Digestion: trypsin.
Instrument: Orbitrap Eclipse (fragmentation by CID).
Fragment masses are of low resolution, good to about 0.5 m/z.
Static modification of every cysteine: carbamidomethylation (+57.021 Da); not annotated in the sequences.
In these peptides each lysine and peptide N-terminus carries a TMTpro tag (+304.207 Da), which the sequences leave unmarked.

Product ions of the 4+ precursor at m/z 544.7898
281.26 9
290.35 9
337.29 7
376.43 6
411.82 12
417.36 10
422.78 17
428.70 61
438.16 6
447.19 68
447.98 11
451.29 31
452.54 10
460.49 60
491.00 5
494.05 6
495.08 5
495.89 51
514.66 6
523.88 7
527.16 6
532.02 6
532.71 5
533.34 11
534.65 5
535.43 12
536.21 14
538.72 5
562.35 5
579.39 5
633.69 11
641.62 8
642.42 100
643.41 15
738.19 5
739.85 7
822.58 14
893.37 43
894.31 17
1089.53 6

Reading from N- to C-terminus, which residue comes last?
Lysine, written K.

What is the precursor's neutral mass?
By the relation M = (m/z − 1.00728) × 4, M is 2175.130 Da.

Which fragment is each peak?
y2^2 290.35; y5^2 or b5^2 411.82; b6^2 447.19; y1 451.29; y6^2 460.49; y7^2 or b7^2 495.89; y8-H2O^2 535.43; b8-H2O^2 or y8-NH3^2 536.21; y2-NH3 562.35; y2 579.39; y10^2 642.42; y5 822.58; b6 893.37; b6 iso1 894.31; b8 1089.53

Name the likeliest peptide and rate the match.
ADTDDAPVPAPAGDQK
Probability correct: 99%
Close rivals: nothing close

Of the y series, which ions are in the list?
y1, y2, y5, y6 and y10.